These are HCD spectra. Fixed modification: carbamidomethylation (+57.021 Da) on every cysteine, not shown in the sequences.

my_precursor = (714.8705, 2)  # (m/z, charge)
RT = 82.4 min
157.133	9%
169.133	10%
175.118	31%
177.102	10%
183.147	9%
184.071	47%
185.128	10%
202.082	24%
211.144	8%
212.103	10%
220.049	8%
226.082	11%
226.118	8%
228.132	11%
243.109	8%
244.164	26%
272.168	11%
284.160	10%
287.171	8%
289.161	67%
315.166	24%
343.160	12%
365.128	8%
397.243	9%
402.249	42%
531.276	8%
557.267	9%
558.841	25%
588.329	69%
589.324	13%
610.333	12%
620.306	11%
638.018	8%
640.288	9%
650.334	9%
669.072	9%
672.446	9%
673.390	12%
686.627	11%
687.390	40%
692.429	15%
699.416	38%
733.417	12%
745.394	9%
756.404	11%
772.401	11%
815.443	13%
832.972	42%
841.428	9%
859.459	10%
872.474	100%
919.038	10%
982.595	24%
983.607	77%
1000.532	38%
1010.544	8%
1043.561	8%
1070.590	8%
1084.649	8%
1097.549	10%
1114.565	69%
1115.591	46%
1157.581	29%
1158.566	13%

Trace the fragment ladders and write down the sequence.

The precursor is at m/z 714.8705, its charge is 2+, and its neutral mass is 1427.726 Da.

y ions: C-terminus first, starting mass water plus a proton (19.018):
y1 175.118: +156.100 = R
y ion 289.161: +114.043 = possibly N, or G + G
y ion 402.249: +113.088 = L/I
y ion 588.329: +186.080 = W
y ion 687.390: +99.061 = V
y ion 815.443: +128.053 = Q
y ion 872.474: +57.031 = G
y ion 1000.532: +128.058 = Q
y ion 1114.565: +114.033 = N
The gap from the last y ion to the whole peptide (MH+) is 314.17, which corresponds to a gap (could be K + W, in either order)

b-ion series, N-terminus onward, starting at 1.007 (a proton):
b2 202.082: +201.075 = a gap (could be N + S, in either order)
b3 315.166: +113.084 = L/I
b5 557.267: +242.101 = a gap (could be N + Q, in either order)
b ion 841.428: +284.161 = a gap (could be Q + R, in either order)

Combined: (201.075 Da)LNQGQVWL(114.043 Da)R. These steps give only the mass of each gap. L = Leu or Ile.

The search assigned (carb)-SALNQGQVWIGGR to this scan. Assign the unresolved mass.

The gap of 201.075 is (carb)-SA, calculated 201.075.
The gap of 114.043 is GG, calculated 114.043.
Its calculated mass is 1427.727 Da, and the precursor gives 1427.726.

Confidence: confident, 99%
Marked peaks:
m/z 175.118: y1
m/z 289.161: y3
m/z 402.249: y4
m/z 588.329: y5
m/z 687.390: y6
m/z 815.443: y7
m/z 872.474: y8
m/z 1000.532: y9
m/z 1114.565: y10
m/z 202.082: b2
m/z 315.166: b3
m/z 557.267: b5
m/z 841.428: b8
m/z 1097.549: y10-NH3
m/z 184.071: b2-H2O
m/z 287.171: a3
m/z 157.133: internal AL-CO
m/z 185.128: internal AL
m/z 228.132: internal LN
m/z 243.109: internal NQ